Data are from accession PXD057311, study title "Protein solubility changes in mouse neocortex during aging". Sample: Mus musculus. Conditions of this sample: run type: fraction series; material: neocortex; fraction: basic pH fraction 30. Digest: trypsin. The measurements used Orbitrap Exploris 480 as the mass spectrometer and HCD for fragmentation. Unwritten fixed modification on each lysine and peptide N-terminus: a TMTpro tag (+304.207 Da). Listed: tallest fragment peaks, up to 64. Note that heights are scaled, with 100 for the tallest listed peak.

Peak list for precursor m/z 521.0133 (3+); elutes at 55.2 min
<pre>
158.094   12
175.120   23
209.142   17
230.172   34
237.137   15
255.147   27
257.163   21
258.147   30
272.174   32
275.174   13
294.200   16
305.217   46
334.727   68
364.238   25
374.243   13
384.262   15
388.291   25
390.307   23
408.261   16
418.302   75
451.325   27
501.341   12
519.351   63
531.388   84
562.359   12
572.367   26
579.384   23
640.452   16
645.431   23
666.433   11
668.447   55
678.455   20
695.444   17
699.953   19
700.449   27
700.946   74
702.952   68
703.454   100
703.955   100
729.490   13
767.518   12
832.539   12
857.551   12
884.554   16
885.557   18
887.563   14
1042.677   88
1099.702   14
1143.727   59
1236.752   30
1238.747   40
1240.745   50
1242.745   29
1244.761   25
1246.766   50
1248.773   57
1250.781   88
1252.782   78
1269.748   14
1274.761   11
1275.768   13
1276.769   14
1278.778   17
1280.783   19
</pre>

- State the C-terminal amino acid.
  Arginine (R)

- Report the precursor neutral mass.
  It is 1560.018 Da, since (m/z − 1.00728) × 3 gives that value.

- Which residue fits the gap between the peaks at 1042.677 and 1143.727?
  The gap comes to 101.050. The residue that fits is threonine (T), residue mass 101.048.

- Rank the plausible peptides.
  - ITPIQKPR (near certain)

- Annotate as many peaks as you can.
  y1-NH3 (158.094); y1 (175.120); y2-NH3 (255.147); y2 (272.174); tag ion (305.217); a1 (390.307); y4-NH3++ (408.261); b1 (418.302); b2-H2O (501.341); b2 (519.351); y7++ (572.367); b6++ (645.431); b4 (729.490); y4 (832.539); b5 (857.551); y6 (1042.677); y7 (1143.727)

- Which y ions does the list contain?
  y1, y2, y4, y6 and y7.

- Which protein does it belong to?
  SWI/SNF-related matrix-associated actin-dependent regulator of chromatin subfamily A member 4 (Smarca4, Q3TKT4), residues 352 to 359.

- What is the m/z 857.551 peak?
  The peak at m/z 857.551 is b5: the first 5 residues (ITPIQ), charge 1+.